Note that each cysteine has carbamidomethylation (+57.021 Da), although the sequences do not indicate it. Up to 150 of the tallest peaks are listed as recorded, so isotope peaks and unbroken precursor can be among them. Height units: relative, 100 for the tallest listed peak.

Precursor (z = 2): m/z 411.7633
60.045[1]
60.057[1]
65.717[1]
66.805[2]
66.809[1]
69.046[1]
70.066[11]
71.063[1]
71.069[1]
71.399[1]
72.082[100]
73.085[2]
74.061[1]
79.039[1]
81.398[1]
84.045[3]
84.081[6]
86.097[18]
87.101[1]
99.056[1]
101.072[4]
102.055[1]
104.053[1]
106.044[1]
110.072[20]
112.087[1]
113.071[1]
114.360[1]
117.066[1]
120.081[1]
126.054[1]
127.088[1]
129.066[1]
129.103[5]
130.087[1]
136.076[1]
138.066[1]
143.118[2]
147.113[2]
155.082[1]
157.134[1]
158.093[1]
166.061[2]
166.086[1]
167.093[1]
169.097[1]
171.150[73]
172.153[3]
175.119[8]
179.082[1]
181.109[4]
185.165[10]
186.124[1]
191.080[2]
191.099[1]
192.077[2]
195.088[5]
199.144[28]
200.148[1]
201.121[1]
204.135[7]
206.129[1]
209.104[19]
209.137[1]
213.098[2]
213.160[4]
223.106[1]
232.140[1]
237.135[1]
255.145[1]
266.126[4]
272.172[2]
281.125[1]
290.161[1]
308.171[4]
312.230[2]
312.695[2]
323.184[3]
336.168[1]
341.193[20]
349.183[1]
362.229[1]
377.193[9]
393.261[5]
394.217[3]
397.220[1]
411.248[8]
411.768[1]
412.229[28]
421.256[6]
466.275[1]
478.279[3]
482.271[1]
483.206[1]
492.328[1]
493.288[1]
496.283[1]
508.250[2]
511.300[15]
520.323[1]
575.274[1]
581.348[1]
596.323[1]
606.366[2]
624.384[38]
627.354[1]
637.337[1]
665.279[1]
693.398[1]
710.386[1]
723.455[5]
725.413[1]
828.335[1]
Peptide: VVLVAHGK - 98%
Chemical formula: C38H67N11O9
Theoretical neutral mass: 821.5123 Da
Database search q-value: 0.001
Species: Streptomyces rimosus
Observed mass: 821.512 Da
Order not fixed by the main ion series: V4-A5
Peak annotations: imm V = 72.082; imm V M+1 = 73.085; imm K-NH3 = 84.081; imm L/I = 86.097; imm L/I M+1 = 87.101; imm H = 110.072; y1-H2O = 129.103; y1-NH3 = 130.087; y1 = 147.113; HG-CO internal = 167.093; a2 = 171.150; a2 M+1 = 172.153; AH-CO internal = 181.109; VL-CO internal = 185.165; y2-H2O = 186.124; HG internal = 195.088; b2 = 199.144; b2 M+1 = 200.148; y2 = 204.135; AH internal = 209.104; VL internal = 213.160; AHG internal = 266.126; VAH internal = 308.171; b3 = 312.230; y6(2+) = 312.695; y3-H2O = 323.184; y3 = 341.193; y7(2+) = 362.229; LVAH internal = 421.256; y5 = 511.300; y6 = 624.384; y7 = 723.455

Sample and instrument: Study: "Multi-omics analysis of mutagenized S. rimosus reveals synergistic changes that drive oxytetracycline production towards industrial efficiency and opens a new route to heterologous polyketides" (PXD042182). The analysed material came from Streptomyces rimosus subsp. rimosus. The sample was digested using trypsin. Source instrument: Q Exactive HF. Where isotope peaks gave a fragment's charge, it was converted to its singly charged m/z.